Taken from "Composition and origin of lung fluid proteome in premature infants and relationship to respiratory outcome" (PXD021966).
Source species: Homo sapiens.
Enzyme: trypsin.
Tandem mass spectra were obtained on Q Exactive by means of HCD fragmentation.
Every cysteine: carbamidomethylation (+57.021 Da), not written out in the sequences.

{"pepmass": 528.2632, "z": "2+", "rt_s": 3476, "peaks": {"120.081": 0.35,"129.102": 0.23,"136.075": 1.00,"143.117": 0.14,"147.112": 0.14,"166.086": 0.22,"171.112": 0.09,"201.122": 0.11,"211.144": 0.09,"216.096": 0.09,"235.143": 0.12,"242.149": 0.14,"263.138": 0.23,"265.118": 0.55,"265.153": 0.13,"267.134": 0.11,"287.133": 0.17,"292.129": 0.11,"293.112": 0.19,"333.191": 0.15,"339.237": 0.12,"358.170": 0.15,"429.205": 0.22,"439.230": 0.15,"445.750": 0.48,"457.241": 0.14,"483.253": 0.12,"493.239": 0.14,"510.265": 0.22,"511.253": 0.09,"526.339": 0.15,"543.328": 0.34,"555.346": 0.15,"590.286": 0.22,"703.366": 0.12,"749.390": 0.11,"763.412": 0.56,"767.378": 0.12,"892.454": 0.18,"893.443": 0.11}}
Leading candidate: YEGYPLWK
Confidence: 0.99
Molecular formula: C53H70N10O13; Backbone bonds with an ion: 5 of 7; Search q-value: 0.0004; Protein: Purine nucleoside phosphorylase (PNP, P00491); Location: 88-95; Protein's organism: Homo sapiens; Neutral mass: 1054.512 Da; Termini: one end was not made by the enzyme; Order not fixed by the main ion series: G3-Y4, P5-L6
Marked peaks: 129.102: y1-H2O+; 136.075: imm Y; 147.112: y1+; 265.118: a2+; 293.112: b2+; 333.191: y2+; 543.328: y4+; 763.412: y6+; 892.454: y7+